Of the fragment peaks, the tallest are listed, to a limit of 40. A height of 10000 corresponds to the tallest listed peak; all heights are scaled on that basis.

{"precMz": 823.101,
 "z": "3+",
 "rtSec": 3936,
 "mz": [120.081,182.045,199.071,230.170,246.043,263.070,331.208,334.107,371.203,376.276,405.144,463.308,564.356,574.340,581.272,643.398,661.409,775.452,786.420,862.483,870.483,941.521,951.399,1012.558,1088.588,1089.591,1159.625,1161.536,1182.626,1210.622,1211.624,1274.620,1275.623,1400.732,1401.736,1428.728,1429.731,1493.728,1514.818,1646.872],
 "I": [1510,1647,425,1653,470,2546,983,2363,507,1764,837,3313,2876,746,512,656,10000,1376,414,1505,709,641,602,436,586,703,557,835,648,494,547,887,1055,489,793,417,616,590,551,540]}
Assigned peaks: immonium F = 120.081, b2-64 = 199.071, tag ion = 230.170, b2 = 263.070, y4^2 = 331.208, b3 = 334.107, y1 = 376.276, b4 = 405.144, y2 = 463.308, y3 = 564.356, b10^2 = 581.272, y4-18 = 643.398, y4 = 661.409, y5 = 775.452, y6 = 862.483, b8 = 951.399, b10 = 1161.536, b11-64 = 1210.622, b11-64 isotope = 1211.624, b11 = 1274.620, b11 isotope = 1275.623, b13-64 = 1428.728, b13-64 isotope = 1429.731
Best match: DM[Oxidation]AAFNERPIIFALSNPTSK[TMT6plex]
Assignment confidence: secure
PTMs: oxidation on M2 and a TMT 6/10/11-plex tag on K20; Calculated monoisotopic mass: 2466.2780 Da; Cleavages seen: 12 of 19; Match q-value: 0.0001; Protein's organism: Mus musculus; Precursor neutral mass: 2466.281 Da

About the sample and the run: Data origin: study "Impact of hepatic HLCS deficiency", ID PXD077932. The sample is from Mus musculus. Peptides were generated by digestion with trypsin. The mass spectrometer used was Orbitrap Fusion Lumos, with HCD as the fragmentation method.